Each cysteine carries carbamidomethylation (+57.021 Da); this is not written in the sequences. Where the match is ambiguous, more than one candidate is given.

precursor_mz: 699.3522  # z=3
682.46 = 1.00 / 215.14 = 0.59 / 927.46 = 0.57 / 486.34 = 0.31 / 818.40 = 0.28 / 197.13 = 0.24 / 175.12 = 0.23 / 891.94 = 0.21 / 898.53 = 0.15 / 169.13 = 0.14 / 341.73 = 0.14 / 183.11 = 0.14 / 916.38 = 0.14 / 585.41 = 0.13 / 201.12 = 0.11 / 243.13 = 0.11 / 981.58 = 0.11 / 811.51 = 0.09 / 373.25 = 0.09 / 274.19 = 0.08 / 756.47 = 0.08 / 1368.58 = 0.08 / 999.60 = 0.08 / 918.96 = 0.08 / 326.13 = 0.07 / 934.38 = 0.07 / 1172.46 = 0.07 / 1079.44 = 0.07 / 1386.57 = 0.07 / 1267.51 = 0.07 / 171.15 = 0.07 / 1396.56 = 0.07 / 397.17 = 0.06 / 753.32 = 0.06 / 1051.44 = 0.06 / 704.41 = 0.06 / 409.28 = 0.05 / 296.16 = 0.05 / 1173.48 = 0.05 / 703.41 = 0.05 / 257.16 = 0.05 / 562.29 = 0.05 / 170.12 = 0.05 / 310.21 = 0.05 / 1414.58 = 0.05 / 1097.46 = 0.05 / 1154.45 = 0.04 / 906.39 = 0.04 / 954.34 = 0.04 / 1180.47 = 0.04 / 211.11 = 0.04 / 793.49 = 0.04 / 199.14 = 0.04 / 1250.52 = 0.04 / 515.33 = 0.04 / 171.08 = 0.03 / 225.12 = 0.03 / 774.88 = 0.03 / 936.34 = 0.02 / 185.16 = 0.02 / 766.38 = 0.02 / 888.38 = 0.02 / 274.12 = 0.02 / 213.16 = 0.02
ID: no confident match
Precursor neutral mass: 2095.035 Da

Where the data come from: The sample is from Streptococcus mutans serotype C. Sample conditions: material: cytoplasmic membrane; medium: Terleckyj defined medium; genotype: srtA deletion. The peptides result from digestion with trypsin. Measured on Q Exactive HF.